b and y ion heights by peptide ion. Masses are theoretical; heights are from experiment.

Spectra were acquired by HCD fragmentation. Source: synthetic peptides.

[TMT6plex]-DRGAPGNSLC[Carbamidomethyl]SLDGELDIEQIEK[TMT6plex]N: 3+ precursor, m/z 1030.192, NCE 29
mz 345.197 abund 23 b1
mz 490.319 abund 19 y2
mz 492.757 abund 8 b8²⁺
mz 501.298 abund 4 b2
mz 549.299 abund 8 b9²⁺
mz 619.361 abund 35 y3
mz 629.314 abund 19 b10²⁺
mz 672.830 abund 23 b11²⁺
mz 729.372 abund 8 b12²⁺
mz 732.445 abund 19 y4
mz 786.885 abund 100 b13²⁺
mz 815.396 abund 12 b14²⁺
mz 860.504 abund 15 y5
mz 879.918 abund 42 b15²⁺
mz 897.474 abund 4 b7
mz 916.478 abund 8 y14²⁺
mz 936.460 abund 15 b16²⁺
mz 984.506 abund 4 b8
mz 989.547 abund 27 y6
mz 993.973 abund 69 b17²⁺
mz 1050.515 abund 12 b18²⁺
mz 1097.590 abund 8 b9
mz 1102.631 abund 15 y7
mz 1115.036 abund 15 b19²⁺
mz 1179.066 abund 8 b20²⁺
mz 1217.657 abund 12 y8
mz 1330.742 abund 8 y9
mz 1516.806 abund 8 y11
mz 1572.764 abund 4 b13
mz 1631.833 abund 4 y12

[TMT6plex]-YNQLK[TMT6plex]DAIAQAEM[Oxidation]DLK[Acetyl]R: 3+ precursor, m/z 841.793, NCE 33
mz 175.119 abund 15 y1
mz 393.234 abund 7 b1
mz 458.309 abund 36 y3
mz 507.276 abund 3 b2
mz 553.342 abund 12 b5²⁺
mz 573.336 abund 4 y4
mz 610.856 abund 100 b6²⁺
mz 635.335 abund 7 b3
mz 646.374 abund 30 b7²⁺
mz 702.916 abund 51 b8²⁺
mz 720.371 abund 5 y5
mz 738.435 abund 28 b9²⁺
mz 748.419 abund 3 b4
mz 802.464 abund 29 b10²⁺
mz 837.983 abund 17 b11²⁺
mz 902.504 abund 19 b12²⁺
mz 920.451 abund 9 y7
mz 1033.535 abund 16 b14²⁺
mz 1048.509 abund 7 y8
mz 1066.073 abund 6 y16²⁺
mz 1090.077 abund 4 b15²⁺
mz 1119.546 abund 9 y9
mz 1175.130 abund 5 b16²⁺
mz 1303.667 abund 7 y11

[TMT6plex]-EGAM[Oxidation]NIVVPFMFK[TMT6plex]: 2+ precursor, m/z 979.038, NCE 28
mz 359.213 abund 19 b1
mz 376.276 abund 26 y1
mz 416.234 abund 4 b2
mz 487.271 abund 12 b3
mz 523.344 abund 16 y2
mz 634.307 abund 7 b4
mz 654.385 abund 9 y3
mz 748.350 abund 8 b5
mz 801.453 abund 3 y4
mz 861.434 abund 19 b6
mz 898.506 abund 100 y5
mz 960.502 abund 26 b7
mz 997.574 abund 26 y6
mz 1059.571 abund 47 b8
mz 1096.643 abund 19 y7
mz 1209.727 abund 3 y8
mz 1323.770 abund 2 y9
mz 1434.732 abund 2 b11

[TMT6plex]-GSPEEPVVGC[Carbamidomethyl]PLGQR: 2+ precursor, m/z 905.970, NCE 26
mz 175.119 abund 22 y1
mz 287.192 abund 22 b1
mz 303.178 abund 3 y2
mz 360.199 abund 8 y3
mz 374.224 abund 89 b2
mz 471.276 abund 1 b3
mz 541.792 abund 2 y10²⁺
mz 570.336 abund 23 y5
mz 600.319 abund 38 b4
mz 719.361 abund 7 y13²⁺
mz 729.362 abund 97 b5
mz 730.366 abund 23 y6
mz 762.877 abund 3 y14²⁺
mz 787.388 abund 31 y7
mz 826.414 abund 6 b6
mz 886.456 abund 18 y8
mz 925.483 abund 25 b7
mz 985.525 abund 3 y9
mz 1024.551 abund 35 b8
mz 1081.573 abund 9 b9
mz 1082.578 abund 100 y10
mz 1211.620 abund 26 y11
mz 1241.603 abund 27 b10
mz 1340.663 abund 3 y12
mz 1437.715 abund 60 y13
mz 1451.740 abund 9 b12
mz 1524.748 abund 8 y14
mz 1636.820 abund 9 b14

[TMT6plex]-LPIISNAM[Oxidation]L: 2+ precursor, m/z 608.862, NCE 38
mz 132.102 abund 1 y1
mz 279.137 abund 30 y2
mz 343.254 abund 52 b1
mz 350.174 abund 4 y3
mz 440.307 abund 7 b2
mz 553.391 abund 100 b3
mz 666.475 abund 57 b4
mz 753.507 abund 26 b5
mz 867.550 abund 29 b6
mz 938.587 abund 15 b7

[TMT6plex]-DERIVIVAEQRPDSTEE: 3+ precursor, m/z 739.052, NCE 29
mz 148.060 abund 20 y1
mz 277.103 abund 7 y2
mz 315.674 abund 51 b3²⁺
mz 345.197 abund 100 b1
mz 372.216 abund 13 b4²⁺
mz 378.151 abund 3 y3
mz 421.750 abund 38 b5²⁺
mz 474.240 abund 10 b2
mz 478.292 abund 46 b6²⁺
mz 527.827 abund 41 b7²⁺
mz 563.345 abund 30 b8²⁺
mz 627.866 abund 62 b9²⁺
mz 630.341 abund 3 b3
mz 677.262 abund 13 y6
mz 691.896 abund 16 b10²⁺
mz 769.946 abund 15 b11²⁺
mz 833.364 abund 5 y7
mz 842.493 abund 3 b5
mz 871.458 abund 15 y15²⁺
mz 875.986 abund 8 b13²⁺
mz 935.979 abund 54 y16²⁺
mz 955.577 abund 2 b6
mz 961.422 abund 18 y8
mz 1034.547 abund 5 b16²⁺
mz 1054.646 abund 2 b7
mz 1090.465 abund 10 y9
mz 1161.502 abund 20 y10
mz 1260.570 abund 13 y11
mz 1373.654 abund 7 y12
mz 1472.723 abund 3 y13
mz 1585.807 abund 3 y14

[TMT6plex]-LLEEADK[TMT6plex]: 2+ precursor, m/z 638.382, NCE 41
mz 343.254 abund 80 b1
mz 376.276 abund 100 y1
mz 456.338 abund 31 b2
mz 491.303 abund 15 y2
mz 562.340 abund 26 y3
mz 585.381 abund 32 b3
mz 691.382 abund 19 y4
mz 714.424 abund 33 b4
mz 820.425 abund 19 y5
mz 900.488 abund 30 b6
mz 933.509 abund 21 y6

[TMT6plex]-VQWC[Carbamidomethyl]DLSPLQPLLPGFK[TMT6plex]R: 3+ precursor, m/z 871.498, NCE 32
mz 175.119 abund 11 y1
mz 329.239 abund 41 b1
mz 417.263 abund 32 y5²⁺
mz 457.297 abund 37 b2
mz 473.805 abund 11 y6²⁺
mz 530.347 abund 1 y7²⁺
mz 532.377 abund 2 y2
mz 578.874 abund 98 y8²⁺
mz 642.903 abund 20 y9²⁺
mz 643.377 abund 26 b3
mz 699.445 abund 2 y10²⁺
mz 747.972 abund 55 y11²⁺
mz 791.488 abund 19 y12²⁺
mz 803.407 abund 13 b4
mz 833.519 abund 100 y5
mz 848.030 abund 38 y13²⁺
mz 905.543 abund 5 y14²⁺
mz 918.434 abund 61 b5
mz 946.604 abund 16 y6
mz 985.558 abund 11 y15²⁺
mz 1031.518 abund 30 b6
mz 1059.688 abund 10 y7
mz 1078.598 abund 11 y16²⁺
mz 1118.550 abund 84 b7
mz 1142.627 abund 11 y17²⁺
mz 1156.740 abund 99 y8
mz 1215.603 abund 2 b8
mz 1219.687 abund 4 b17²⁺
mz 1284.799 abund 8 y9
mz 1328.687 abund 15 b9
mz 1397.883 abund 3 y10
mz 1456.746 abund 12 b10
mz 1494.936 abund 8 y11

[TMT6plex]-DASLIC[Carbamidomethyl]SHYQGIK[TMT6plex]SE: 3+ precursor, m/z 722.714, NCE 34
mz 148.060 abund 15 y1
mz 345.197 abund 55 b1
mz 416.234 abund 12 b2
mz 503.266 abund 38 b3
mz 557.282 abund 43 b8²⁺
mz 592.350 abund 49 y3
mz 595.822 abund 9 y8²⁺
mz 616.350 abund 100 b4
mz 638.813 abund 15 b9²⁺
mz 702.843 abund 7 b10²⁺
mz 705.434 abund 14 y4
mz 729.434 abund 78 b5
mz 731.353 abund 12 b11²⁺
mz 762.456 abund 75 y5
mz 889.465 abund 41 b6
mz 890.514 abund 66 y6
mz 976.497 abund 52 b7
mz 1053.578 abund 42 y7
mz 1190.637 abund 5 y8
mz 1277.669 abund 6 y9

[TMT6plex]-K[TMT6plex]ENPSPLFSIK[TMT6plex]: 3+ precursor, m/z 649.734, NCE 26
mz 294.218 abund 1 b1²⁺
mz 358.739 abund 10 b2²⁺
mz 376.276 abund 13 y1
mz 415.760 abund 22 b3²⁺
mz 464.287 abund 7 b4²⁺
mz 467.302 abund 19 y6²⁺
mz 489.360 abund 7 y2
mz 507.803 abund 100 b5²⁺
mz 556.329 abund 2 b6²⁺
mz 559.345 abund 5 y8²⁺
mz 576.392 abund 21 y3
mz 612.871 abund 36 b7²⁺
mz 686.405 abund 23 b8²⁺
mz 716.471 abund 1 b2
mz 723.460 abund 21 y4
mz 729.922 abund 10 b9²⁺
mz 786.464 abund 5 b10²⁺
mz 830.514 abund 5 b3
mz 836.544 abund 4 y5
mz 933.597 abund 32 y6
mz 1014.598 abund 8 b5
mz 1020.629 abund 2 y7
mz 1117.682 abund 4 y8
mz 1231.725 abund 2 y9

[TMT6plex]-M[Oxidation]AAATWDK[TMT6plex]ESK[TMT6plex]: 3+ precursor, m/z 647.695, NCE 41
mz 376.276 abund 38 y1
mz 377.206 abund 9 b1
mz 448.243 abund 5 b2
mz 463.308 abund 35 y2
mz 475.308 abund 100 y4²⁺
mz 532.821 abund 6 y5²⁺
mz 590.317 abund 5 b4
mz 592.350 abund 25 y3
mz 625.861 abund 24 y6²⁺
mz 676.385 abund 16 y7²⁺
mz 711.903 abund 13 y8²⁺
mz 747.422 abund 25 y9²⁺
mz 782.940 abund 44 y10²⁺
mz 949.608 abund 9 y4
mz 1064.635 abund 9 y5
mz 1250.714 abund 10 y6
mz 1351.762 abund 5 y7
mz 1422.799 abund 6 y8
mz 1564.874 abund 18 y10
mz 1565.803 abund 16 b10

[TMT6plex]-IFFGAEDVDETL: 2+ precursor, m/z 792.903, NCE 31
mz 132.102 abund 8 y1
mz 233.150 abund 43 y2
mz 343.254 abund 16 b1
mz 490.323 abund 19 b2
mz 637.391 abund 23 b3
mz 694.413 abund 29 b4
mz 765.450 abund 49 b5
mz 894.492 abund 31 b6
mz 1009.519 abund 100 b7
mz 1108.588 abund 35 b8
mz 1223.615 abund 30 b9
mz 1352.657 abund 22 b10